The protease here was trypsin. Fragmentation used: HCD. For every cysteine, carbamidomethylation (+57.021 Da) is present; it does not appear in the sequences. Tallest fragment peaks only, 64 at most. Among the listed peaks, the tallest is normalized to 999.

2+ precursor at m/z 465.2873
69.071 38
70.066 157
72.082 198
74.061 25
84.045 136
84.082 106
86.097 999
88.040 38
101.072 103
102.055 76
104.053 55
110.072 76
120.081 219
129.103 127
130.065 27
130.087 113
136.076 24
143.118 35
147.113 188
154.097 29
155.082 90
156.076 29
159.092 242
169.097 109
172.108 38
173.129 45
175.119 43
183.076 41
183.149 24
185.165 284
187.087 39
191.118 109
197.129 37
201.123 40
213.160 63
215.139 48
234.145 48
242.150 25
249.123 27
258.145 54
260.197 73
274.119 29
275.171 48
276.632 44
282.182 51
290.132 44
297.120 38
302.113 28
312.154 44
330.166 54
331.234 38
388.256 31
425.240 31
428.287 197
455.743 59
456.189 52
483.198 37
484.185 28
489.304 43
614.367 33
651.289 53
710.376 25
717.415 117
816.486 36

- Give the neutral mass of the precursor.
  From (m/z − 1.00728) × 2 we get 928.560 Da.

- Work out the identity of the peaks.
  imm V 72.082; imm T 74.061; imm Q-NH3 84.045; imm K-NH3 84.082; imm L/I 86.097; imm D 88.040; imm Q 101.072; y1-H2O+ 129.103; y1-NH3+ 130.087; y1+ 147.113; a2+ 185.165; b2+ 213.160; y2-NH3+ 258.145; y2+ 275.171; int DIT-H2O 312.154; int DIT 330.166; y3+ 388.256; y4+ 489.304; y6+ 717.415; y7+ 816.486

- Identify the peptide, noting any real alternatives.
  IVDITLQK - 99%

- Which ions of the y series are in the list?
  y1, y2, y3, y4, y6 and y7.

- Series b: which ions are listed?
  b2.